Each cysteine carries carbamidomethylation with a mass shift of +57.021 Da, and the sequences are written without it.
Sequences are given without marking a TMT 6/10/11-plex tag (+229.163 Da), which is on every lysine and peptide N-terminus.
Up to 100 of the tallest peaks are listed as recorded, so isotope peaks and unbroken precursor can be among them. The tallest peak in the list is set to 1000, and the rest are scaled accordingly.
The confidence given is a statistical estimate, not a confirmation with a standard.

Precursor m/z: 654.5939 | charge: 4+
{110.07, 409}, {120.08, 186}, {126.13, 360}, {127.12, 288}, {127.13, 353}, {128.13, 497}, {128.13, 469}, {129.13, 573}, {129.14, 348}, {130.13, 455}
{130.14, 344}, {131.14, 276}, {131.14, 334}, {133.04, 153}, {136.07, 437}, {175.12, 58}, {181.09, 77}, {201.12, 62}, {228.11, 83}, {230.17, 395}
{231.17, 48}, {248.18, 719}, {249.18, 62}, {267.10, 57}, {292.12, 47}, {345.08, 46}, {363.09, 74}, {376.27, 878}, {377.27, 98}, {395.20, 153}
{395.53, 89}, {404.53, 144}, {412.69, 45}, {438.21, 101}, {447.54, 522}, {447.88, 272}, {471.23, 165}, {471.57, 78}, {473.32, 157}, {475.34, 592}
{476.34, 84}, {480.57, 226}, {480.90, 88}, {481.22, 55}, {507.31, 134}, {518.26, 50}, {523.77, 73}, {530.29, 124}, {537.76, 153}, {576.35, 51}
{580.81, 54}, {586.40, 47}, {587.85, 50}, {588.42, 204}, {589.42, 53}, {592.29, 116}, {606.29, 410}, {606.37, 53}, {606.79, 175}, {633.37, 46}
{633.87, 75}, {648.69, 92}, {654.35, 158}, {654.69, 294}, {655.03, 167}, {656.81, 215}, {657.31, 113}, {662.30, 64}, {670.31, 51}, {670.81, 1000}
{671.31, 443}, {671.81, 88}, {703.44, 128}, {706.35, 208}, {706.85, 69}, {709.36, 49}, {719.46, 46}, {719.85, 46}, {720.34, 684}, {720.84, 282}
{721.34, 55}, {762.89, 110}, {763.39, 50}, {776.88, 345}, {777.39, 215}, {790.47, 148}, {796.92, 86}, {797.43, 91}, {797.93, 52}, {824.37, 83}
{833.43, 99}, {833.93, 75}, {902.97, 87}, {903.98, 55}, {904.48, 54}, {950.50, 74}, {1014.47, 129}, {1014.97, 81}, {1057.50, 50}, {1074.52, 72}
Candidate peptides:
1. CYRDHLHEVLLCSDLVK | 99%
Modifications: only the fixed ones
Precursor mass error: -11.5 ppm
Share of listed intensity explained: 74%
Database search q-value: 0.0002
Marked peaks:
imm H: 110.07
tag reporter: 126.13
tag reporter: 127.12
tag reporter: 127.13
tag reporter: 128.13
tag reporter: 128.13
tag reporter: 129.13
tag reporter: 129.14
tag reporter: 130.13
tag reporter: 130.14
tag reporter: 131.14
tag reporter: 131.14
imm C(cam): 133.04
imm Y: 136.07
intact tag: 230.17
intact tag isotope: 231.17
int. HE: 267.10
int. CSD-H2O: 345.08
int. CSD: 363.09
y1+: 376.27
y1+ isotope: 377.27
b7+++: 404.53
b4++: 412.69
b8+++: 447.54
b8+++ isotope: 447.88
y2+: 475.34
y2+ isotope: 476.34
b9+++: 480.57
b9+++ isotope: 480.90
b5++: 481.22
b10+++: 518.26
b6++: 537.76
y3+: 588.42
y3+ isotope: 589.42
b7++: 606.29
b7++ isotope: 606.79
b8-NH3++: 662.30
b8++: 670.81
b8++ isotope: 671.31
b8++ 2nd isotope: 671.81
y4+: 703.44
b3+: 709.36
b9++: 720.34
b9++ isotope: 720.84
b9++ 2nd isotope: 721.34
b10++: 776.88
b10++ isotope: 777.39
y5+: 790.47
b11++: 833.43
b11++ isotope: 833.93
y6+: 950.50
b14++: 1014.47
b14++ isotope: 1014.97
b6-NH3+: 1057.50
b6+: 1074.52

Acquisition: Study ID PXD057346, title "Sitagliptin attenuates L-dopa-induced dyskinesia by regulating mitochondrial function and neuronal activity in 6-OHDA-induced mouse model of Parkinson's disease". The sample derives from Mus musculus. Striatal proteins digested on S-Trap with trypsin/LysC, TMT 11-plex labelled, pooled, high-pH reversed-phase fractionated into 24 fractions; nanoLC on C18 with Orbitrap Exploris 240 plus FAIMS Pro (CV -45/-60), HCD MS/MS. The sample: run type: fraction series; material: striatum; mixed conditions: vehicle + L-dopa and sitagliptin + L-dopa; fraction: fraction 07. Enzymatic digestion was performed using trypsin. Fragmentation by HCD; spectra measured on Orbitrap Exploris 240.